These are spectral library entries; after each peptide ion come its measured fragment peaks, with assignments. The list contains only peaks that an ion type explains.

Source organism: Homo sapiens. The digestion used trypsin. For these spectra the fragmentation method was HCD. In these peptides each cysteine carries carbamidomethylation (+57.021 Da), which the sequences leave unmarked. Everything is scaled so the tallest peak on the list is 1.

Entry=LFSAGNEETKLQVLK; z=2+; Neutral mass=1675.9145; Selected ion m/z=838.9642
#1 101.071 [0.123] [Q immonium]
#2 102.056 [0.064] [E immonium]
#3 120.081 [1.000] [F immonium]
#4 129.067 [0.074] [AG internal]
#5 129.102 [0.770] [y1-H2O]
#6 130.086 [0.286] [y1-NH3]
#7 131.082 [0.113] [SA-CO internal]
#8 147.113 [0.437] [y1]
#9 159.077 [0.118] [SA internal]
#10 198.087 [0.056] [SAG-H2O internal]
#11 207.113 [0.061] [FS-CO internal]
#12 216.098 [0.088] [SAG internal]
#13 217.098 [0.079] [FS-H2O internal]
#14 226.082 [0.056] [NE-H2O internal]
#15 228.134 [0.097] [QV internal]
#16 233.165 [0.913] [a2]
#17 235.106 [0.100] [FS internal]
#18 242.150 [0.131] [LQ internal]
#19 243.109 [0.069] [AGN internal]
#20 244.093 [0.074] [NE internal]
#21 260.197 [0.280] [y2]
#22 261.160 [0.375] [b2]
#23 301.116 [0.048] [GNE internal]
#24 330.143 [0.046] [SAGN internal]
#25 330.181 [0.259] [b3-H2O]
#26 341.219 [0.107] [LQV internal]
#27 348.193 [0.149] [b3]
#28 359.266 [0.128] [y3]
#29 469.315 [0.092] [y4-H2O]
#30 470.298 [0.043] [y4-NH3]
#31 487.324 [0.131] [y4]
#32 600.411 [0.168] [y5]
#33 629.855 [0.070] [y11 2+]
#34 708.889 [0.070] [y13 2+]
#35 728.506 [0.074] [y6]
#36 782.423 [0.062] [y14 2+]
#37 958.596 [0.102] [y8]
#38 1059.519 [0.062] [b10-H2O]
#39 1087.633 [0.055] [y9]
#40 1258.690 [0.118] [y11]
#41 1329.753 [0.043] [y12]
#42 1416.752 [0.052] [y13]
#43 1417.762 [0.077] [y13 isotope]
$$$$
How sure: confident, 99%

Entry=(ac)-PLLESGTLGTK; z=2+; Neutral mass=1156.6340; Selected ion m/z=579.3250
#1 112.076 [1.000] [a1]
#2 129.103 [0.032] [y1-H2O]
#3 130.086 [0.030] [y1-NH3]
#4 147.113 [0.055] [y1]
#5 225.160 [0.536] [a2]
#6 235.145 [0.134] [b2-H2O]
#7 248.161 [0.041] [y2]
#8 253.155 [0.422] [b2]
#9 305.182 [0.098] [y3]
#10 366.239 [0.134] [b3]
#11 418.269 [0.074] [y4]
#12 495.286 [0.051] [b4]
#13 519.314 [0.017] [y5]
#14 570.317 [0.071] [parent-H2O 2+]
#15 576.339 [0.063] [y6]
#16 663.368 [0.250] [y7]
#17 774.402 [0.061] [y8-H2O]
#18 792.411 [0.403] [y8]
#19 887.489 [0.068] [y9-H2O]
#20 905.494 [0.737] [y9]
#21 1018.579 [0.460] [y10]
$$$$
How sure: confident, 99%